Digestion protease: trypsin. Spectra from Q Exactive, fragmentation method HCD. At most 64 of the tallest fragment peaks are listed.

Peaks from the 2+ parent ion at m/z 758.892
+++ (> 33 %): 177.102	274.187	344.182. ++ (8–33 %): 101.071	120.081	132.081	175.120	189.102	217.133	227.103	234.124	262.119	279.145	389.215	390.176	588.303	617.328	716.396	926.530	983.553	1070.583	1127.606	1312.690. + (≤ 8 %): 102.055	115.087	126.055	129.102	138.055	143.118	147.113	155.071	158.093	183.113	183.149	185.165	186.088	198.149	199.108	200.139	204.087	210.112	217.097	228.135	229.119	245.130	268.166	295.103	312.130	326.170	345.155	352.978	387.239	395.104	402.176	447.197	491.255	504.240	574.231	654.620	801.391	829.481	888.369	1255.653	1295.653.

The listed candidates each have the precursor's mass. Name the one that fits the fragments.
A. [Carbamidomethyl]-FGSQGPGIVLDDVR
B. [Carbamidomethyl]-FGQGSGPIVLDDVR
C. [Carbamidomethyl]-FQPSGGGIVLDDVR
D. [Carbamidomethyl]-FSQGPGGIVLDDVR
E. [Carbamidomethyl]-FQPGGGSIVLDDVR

B = [Carbamidomethyl]-FGQGSGPIVLDDVR.

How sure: 0.90
Marked peaks: 175.120 (y1), 274.187 (y2), 389.215 (y3), 504.240 (y4), 617.328 (y5), 716.396 (y6), 829.481 (y7), 926.530 (y8), 983.553 (y9), 1070.583 (y10), 1127.606 (y11), 1255.653 (y12), 1312.690 (y13), 262.119 (b2), 390.176 (b3), 447.197 (b4), 801.391 (b8), 158.093 (y1-17), 1295.653 (y13-17), 574.231 (b6-17), 177.102 (a1), 234.124 (a2), 186.088 (int. GQ), 229.119 (int. LD), 268.166 (int. GPI), 101.071 (Imm-Q), 120.081 (Imm-F)